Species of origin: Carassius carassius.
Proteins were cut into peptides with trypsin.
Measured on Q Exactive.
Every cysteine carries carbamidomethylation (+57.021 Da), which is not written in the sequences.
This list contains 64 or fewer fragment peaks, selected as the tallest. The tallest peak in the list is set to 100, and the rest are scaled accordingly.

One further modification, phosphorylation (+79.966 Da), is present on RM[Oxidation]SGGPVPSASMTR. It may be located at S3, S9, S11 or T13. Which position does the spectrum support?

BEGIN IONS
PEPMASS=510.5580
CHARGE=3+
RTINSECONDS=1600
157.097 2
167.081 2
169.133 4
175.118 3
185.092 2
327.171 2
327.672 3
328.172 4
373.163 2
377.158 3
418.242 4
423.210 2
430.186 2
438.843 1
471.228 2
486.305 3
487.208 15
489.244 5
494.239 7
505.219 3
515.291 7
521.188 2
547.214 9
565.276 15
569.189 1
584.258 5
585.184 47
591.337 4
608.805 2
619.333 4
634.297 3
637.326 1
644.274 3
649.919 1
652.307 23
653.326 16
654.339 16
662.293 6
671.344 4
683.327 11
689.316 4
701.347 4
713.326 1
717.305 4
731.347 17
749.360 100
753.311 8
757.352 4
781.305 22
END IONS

S3 carries the modification: RM[Oxidation]S[Phospho]GGPVPSASMTR. b(5) at 585.184, y(6) at 652.307 and y(7) at 749.360 can be explained by S3 but not by S9. There is a fit between b(5) at 585.184, y(6) at 652.307 and y(7) at 749.360 and S3, and none between b(5) at 585.184, y(6) at 652.307 and y(7) at 749.360 and S11. b(5) at 585.184, y(6) at 652.307 and y(7) at 749.360: consistent with S3, not with T13.

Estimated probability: 99%
Annotated peaks: int. PS-28 (157.10); int. PS-18 (167.08); y(1) (175.12); int. PS (185.09); b(3)-98 (373.16); b(4)-98 (430.19); b(5)-98 (487.21); y(4) (494.24); b(5)-64 (521.19); y(5) (565.28); b(6)-98 (584.26); b(5) (585.18); y(6)-18 (634.30); y(6) (652.31); b(7)-98 (683.33); b(7)-64 (717.31); y(7)-18 (731.35); y(7) (749.36); a(7) (753.31); b(7) (781.31)